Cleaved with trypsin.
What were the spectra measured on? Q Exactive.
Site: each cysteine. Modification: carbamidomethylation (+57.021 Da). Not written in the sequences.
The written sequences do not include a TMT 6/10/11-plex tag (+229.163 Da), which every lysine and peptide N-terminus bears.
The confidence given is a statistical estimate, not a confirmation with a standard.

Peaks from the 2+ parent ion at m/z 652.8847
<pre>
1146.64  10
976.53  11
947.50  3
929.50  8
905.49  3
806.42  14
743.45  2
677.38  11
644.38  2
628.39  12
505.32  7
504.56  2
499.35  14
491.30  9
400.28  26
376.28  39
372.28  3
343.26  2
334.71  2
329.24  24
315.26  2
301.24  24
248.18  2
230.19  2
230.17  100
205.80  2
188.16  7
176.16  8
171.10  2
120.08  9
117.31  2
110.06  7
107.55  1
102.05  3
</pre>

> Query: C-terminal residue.
Lysine, K.

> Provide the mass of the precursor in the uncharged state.
Take the m/z, subtract 1.00728, multiply what remains by 2, and you get 1303.755 Da.

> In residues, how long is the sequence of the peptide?
7 residues long.

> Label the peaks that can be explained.
230.17: intact tag, 301.24: a1, 329.24: b1, 372.28: a2, 376.28: y1, 400.28: b2, 491.30: y2, 499.35: b3, 628.39: b4, 677.38: y3, 806.42: y4, 905.49: y5, 929.50: b6, 976.53: y6

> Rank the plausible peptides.
VAVEWDK (prob. 0.99)

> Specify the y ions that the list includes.
y1, y2, y3, y4, y5 and y6.

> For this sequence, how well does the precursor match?
The m/z calculates to 652.8844, so the error is +0.5 ppm.

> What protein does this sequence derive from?
Soluble calcium-activated nucleotidase 1 (CANT1, Q8WVQ1), residues 143 to 149.

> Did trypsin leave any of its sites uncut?
None.